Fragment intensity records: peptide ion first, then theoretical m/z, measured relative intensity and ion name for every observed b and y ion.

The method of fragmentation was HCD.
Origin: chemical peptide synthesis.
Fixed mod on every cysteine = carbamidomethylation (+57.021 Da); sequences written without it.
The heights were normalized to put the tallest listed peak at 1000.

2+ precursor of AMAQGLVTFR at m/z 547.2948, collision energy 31
175.119/60 (y1)|203.085/430 (b2)|274.122/100 (b3)|322.187/50 (y2)|402.181/20 (b4)
410.737/30 (y7++)|423.235/260 (y3)|446.256/10 (y8++)|459.202/10 (b5)|522.303/320 (y4)
635.388/150 (y5)|692.409/1000 (y6)|820.468/370 (y7)|891.505/690 (y8)|1022.545/10 (y9)

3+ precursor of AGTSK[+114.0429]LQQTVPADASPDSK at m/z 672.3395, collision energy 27
147.113/10 (y1)|230.114/20 (b3)|234.145/40 (y2)|400.717/10 (b7++)|444.209/350 (y9++)
446.225/100 (y4)|464.746/20 (b8++)|493.743/10 (y10++)|515.270/60 (b9++)|533.257/50 (y5)
544.267/20 (y11++)|559.283/40 (b5)|564.804/20 (b10++)|604.294/50 (y6)|672.367/330 (b6)
719.321/80 (y7)|790.358/60 (y8)|800.426/60 (b7)|887.411/1000 (y9)|928.485/30 (b8)
986.479/40 (y10)|1029.532/50 (b9)|1087.527/20 (y11)|1128.601/80 (b10)

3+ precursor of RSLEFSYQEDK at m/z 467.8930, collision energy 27
147.113/60 (y1)|243.637/20 (b4++)|244.140/30 (b2)|262.140/110 (y2)|341.656/100 (y5++)
357.224/280 (b3)|360.687/50 (b6++)|385.172/40 (y6++)|391.182/130 (y3)|458.706/30 (y7++)
486.267/1000 (b4)|519.241/300 (y4)|633.336/410 (b5)|682.304/430 (y5)|720.367/240 (b6)
769.336/450 (y6)|883.431/40 (b7)|916.405/90 (y7)

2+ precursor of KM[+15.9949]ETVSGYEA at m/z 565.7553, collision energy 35
219.098/255 (y2)|276.138/85 (b2)|346.668/43 (b6++)|382.161/43 (y3)|405.180/85 (b3)
506.228/106 (b4)|526.214/21 (y5)|605.296/277 (b5)|692.328/170 (b6)|749.350/1000 (b7)
912.413/468 (b8)|1041.456/43 (b9)

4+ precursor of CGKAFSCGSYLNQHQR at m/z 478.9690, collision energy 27
175.119/120 (y1)|282.634/20 (b5++)|303.178/120 (y2)|326.150/90 (b6++)|341.673/40 (y5++)
398.215/160 (y6++)|417.191/30 (b4)|421.528/170 (y10+++)|440.236/180 (y3)|450.539/100 (y11+++)
479.746/270 (y7++)|523.262/240 (y8++)|551.773/1000 (y9++)|564.260/160 (b5)|568.295/150 (y4)
584.946/90 (y15+++)|616.265/190 (b11++)|631.788/320 (y10++)|651.292/160 (b6)|675.304/110 (y11++)
682.338/270 (y5)|784.357/40 (y13++)|795.422/80 (y6)

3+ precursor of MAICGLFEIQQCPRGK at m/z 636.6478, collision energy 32
147.113/90 (y1)|203.085/1000 (b2)|204.134/40 (y2)|316.169/190 (b3)|360.235/30 (y3)
437.222/50 (y7++)|457.288/420 (y4)|493.764/100 (y8++)|533.221/30 (b5)|558.285/100 (y9++)
617.319/380 (y5)|631.819/290 (y10++)|646.305/40 (b6)|688.361/110 (y11++)|716.872/610 (y12++)
745.377/470 (y6)|793.374/20 (b7)|796.887/940 (y13++)|853.429/280 (y14++)|873.436/610 (y7)
888.948/180 (y15++)|986.520/360 (y8)|1115.563/320 (y9)|1262.631/250 (y10)|1375.715/20 (y11)
1432.737/60 (y12)|1592.767/20 (y13)

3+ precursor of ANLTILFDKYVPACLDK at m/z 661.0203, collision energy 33
147.113/120 (y1)|186.087/430 (b2)|262.140/90 (y2)|299.171/70 (b3)|352.176/130 (y6++)
375.224/50 (y3)|400.219/40 (b4)|513.303/30 (b5)|535.254/110 (y4)|547.289/70 (y9++)
590.324/20 (b10++)|604.803/30 (y10++)|606.292/80 (y5)|678.337/90 (y11++)|688.385/50 (b12++)
703.344/1000 (y6)|734.879/120 (y12++)|773.456/30 (b7)|791.421/110 (y13++)|802.413/170 (y7)
841.945/150 (y14++)|888.483/20 (b8)|898.487/80 (y15++)|965.476/180 (y8)|1093.571/100 (y9)
1179.641/70 (b10)|1208.598/80 (y10)|1355.666/70 (y11)|1468.750/20 (y12)